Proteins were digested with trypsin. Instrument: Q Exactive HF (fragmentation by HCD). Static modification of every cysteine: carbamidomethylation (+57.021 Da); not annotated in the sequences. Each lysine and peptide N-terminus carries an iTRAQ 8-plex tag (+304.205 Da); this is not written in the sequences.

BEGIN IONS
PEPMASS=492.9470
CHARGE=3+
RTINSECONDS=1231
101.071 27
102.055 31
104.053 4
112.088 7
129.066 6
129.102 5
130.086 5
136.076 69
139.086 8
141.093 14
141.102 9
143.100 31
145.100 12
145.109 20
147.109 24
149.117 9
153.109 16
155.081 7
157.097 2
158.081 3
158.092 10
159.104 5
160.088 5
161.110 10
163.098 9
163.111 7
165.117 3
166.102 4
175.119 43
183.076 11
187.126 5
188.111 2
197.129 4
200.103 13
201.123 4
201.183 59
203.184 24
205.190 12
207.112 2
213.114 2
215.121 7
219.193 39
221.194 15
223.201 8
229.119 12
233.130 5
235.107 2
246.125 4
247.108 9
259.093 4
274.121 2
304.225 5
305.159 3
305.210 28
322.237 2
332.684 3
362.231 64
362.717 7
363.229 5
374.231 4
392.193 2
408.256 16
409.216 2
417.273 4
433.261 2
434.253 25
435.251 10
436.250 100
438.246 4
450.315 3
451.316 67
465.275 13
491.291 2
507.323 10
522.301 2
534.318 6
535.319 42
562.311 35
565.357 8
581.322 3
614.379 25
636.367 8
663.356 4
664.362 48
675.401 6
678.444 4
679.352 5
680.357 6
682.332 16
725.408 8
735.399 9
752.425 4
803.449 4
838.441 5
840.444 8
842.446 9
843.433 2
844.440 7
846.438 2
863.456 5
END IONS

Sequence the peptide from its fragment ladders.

The neutral mass calculated from the precursor m/z 492.9470 and charge 3+ is 1475.819 Da.

b ions: N-terminus first, starting mass one proton (1.007):
b1 436.250: +435.243 = M with the terminal +304.21
b2 535.319: +99.069 = V
b3 664.362: +129.043 = E
b4 735.399: +71.037 = A
b5 863.456: +128.057 = Q
From the last b ion to the whole peptide (MH+ - H2O): 595.36 = tentatively K(+304.21) + Y, order unknown

These singly charged ions give only part of the sequence: MVEAQ<gap 595.36>.

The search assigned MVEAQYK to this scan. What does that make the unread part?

595.36: YK[+304.2054], 595.364 by calculation
Peptide mass: 1475.827 Da (calculated).

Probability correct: 99%
Peak labels: 451.316 is y1, 614.379 is y2, 436.250 is b1, 535.319 is b2, 664.362 is b3, 735.399 is b4, 863.456 is b5, 725.408 is y3-NH3, 408.256 is a1, 507.323 is a2, 636.367 is a3, 101.071 is imm Q, 102.055 is imm E, 104.053 is imm M, 136.076 is imm Y, 305.210 is cleaved tag